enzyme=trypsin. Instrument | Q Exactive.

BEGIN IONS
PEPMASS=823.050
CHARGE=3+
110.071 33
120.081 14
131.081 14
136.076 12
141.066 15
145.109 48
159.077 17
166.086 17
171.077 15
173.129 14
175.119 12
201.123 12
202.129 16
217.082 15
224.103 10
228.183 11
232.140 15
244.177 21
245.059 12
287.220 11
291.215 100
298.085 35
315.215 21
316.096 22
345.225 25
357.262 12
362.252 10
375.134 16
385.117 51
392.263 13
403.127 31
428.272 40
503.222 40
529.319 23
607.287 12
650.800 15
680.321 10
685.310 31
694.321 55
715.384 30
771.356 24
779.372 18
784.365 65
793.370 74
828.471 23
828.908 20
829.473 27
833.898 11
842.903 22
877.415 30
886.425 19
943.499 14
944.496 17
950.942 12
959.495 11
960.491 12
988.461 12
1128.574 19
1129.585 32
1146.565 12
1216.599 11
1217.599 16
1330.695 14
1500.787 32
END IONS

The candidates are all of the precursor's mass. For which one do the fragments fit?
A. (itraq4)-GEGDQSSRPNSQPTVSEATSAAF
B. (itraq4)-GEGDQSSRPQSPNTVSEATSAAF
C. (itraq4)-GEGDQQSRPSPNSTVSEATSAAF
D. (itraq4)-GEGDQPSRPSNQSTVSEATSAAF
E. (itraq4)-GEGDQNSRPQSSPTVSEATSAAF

(itraq4)-GEGDQNSRPQSSPTVSEATSAAF, candidate E. Matched b and y ions stand at 8 for A, 7 for B, 7 for C, 7 for D and 11 for E.

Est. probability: 99%
Peak labels: 120.081 immonium F; 145.109 cleaved tag; 166.086 y1; 202.129 b1; 503.222 b4; 607.287 b10++; 650.800 b11++; 685.310 b12-H2O++; 694.321 b12++; 784.365 b14-H2O++; 793.370 b14++; 833.898 b15-H2O++; 842.903 b15++; 877.415 b16-H2O++; 886.425 b16++; 950.942 b17++; 988.461 b8